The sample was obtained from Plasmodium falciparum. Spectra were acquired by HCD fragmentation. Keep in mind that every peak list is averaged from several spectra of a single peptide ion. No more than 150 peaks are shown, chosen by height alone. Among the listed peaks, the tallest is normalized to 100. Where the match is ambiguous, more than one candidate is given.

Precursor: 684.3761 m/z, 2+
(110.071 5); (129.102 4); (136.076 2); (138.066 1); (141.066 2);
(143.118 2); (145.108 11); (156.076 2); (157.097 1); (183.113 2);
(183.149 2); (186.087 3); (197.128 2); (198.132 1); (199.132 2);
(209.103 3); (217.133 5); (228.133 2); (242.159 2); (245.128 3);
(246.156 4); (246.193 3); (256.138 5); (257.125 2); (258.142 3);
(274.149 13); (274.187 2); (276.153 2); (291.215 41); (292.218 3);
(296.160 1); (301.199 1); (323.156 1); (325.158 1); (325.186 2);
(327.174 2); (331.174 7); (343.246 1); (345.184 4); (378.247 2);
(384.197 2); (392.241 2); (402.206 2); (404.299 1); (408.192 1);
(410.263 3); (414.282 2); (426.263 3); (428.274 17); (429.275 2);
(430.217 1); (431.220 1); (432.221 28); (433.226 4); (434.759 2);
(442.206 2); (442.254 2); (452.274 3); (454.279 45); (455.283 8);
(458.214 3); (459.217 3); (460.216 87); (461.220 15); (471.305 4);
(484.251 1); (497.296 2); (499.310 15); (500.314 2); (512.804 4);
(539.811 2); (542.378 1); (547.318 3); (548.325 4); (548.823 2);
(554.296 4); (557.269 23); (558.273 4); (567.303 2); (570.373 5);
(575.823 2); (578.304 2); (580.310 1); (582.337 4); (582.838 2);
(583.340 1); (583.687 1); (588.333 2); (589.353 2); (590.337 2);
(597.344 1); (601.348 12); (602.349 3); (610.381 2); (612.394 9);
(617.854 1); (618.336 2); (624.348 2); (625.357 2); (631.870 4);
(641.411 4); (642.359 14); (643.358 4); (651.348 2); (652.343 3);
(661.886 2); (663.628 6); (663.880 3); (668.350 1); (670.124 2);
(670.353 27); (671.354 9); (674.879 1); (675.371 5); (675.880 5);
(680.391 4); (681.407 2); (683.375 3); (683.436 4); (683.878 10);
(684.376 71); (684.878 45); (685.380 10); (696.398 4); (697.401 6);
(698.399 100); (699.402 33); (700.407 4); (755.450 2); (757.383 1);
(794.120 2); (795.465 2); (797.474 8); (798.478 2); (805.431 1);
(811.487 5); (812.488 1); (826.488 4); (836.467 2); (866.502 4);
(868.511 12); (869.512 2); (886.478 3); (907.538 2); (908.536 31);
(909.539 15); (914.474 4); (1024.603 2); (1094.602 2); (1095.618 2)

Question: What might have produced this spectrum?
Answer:
* (itraq4)-EGEPLPFYK(itraq4)	99%

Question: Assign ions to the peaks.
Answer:
* 291.22 = y1+ +K(itraq4)
* 454.28 = y2+ +Y
* 601.35 = y3+ +F
* 698.40 = y4+ +P
* 811.49 = y5+ +L
* 908.54 = y6+ +P
* 1094.60 = y8+ +GE
* 274.15 = b1+ +(itraq4)-E
* 331.17 = b2+ +G
* 460.22 = b3+ +E
* 557.27 = b4+ +P
* 670.35 = b5+ +L
* 914.47 = b7+ +PF
* 274.19 = y1-NH3+
* 583.34 = y3-H2O+
* 680.39 = y4-H2O+
* 442.21 = b3-H2O+
* 652.34 = b5-H2O+
* 246.16 = a1+
* 432.22 = a3+
* 642.36 = a5+
* 886.48 = a7+
* 675.37 = prec-H2O++
* 684.38 = prec++
* 217.13 = internal PF-CO
* 245.13 = internal PF
* 408.19 = internal PFY
* 618.34 = internal PLPFY
* 136.08 = Imm-Y
* 145.11 = whole tag
* 292.22 = y1+ iso1
* 433.23 = a3+ iso1
* 455.28 = y2+ iso1
* 461.22 = b3+ iso1
* 558.27 = b4+ iso1
* 602.35 = y3+ iso1
* 643.36 = a5+ iso1
* 671.35 = b5+ iso1
* 675.88 = prec-H2O++ iso1
* 684.88 = prec++ iso1
* 685.38 = prec++ iso2
* 699.40 = y4+ iso1
* 700.41 = y4+ iso2
* 812.49 = y5+ iso1
* 909.54 = y6+ iso1
* 1095.62 = y8+ iso1

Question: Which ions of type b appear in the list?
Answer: b1, b2, b3, b4, b5 and b7.

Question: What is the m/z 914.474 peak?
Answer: m/z 914.474 is due to b7+, that is, the first 7 residues (EGEPLPF), charge 1+.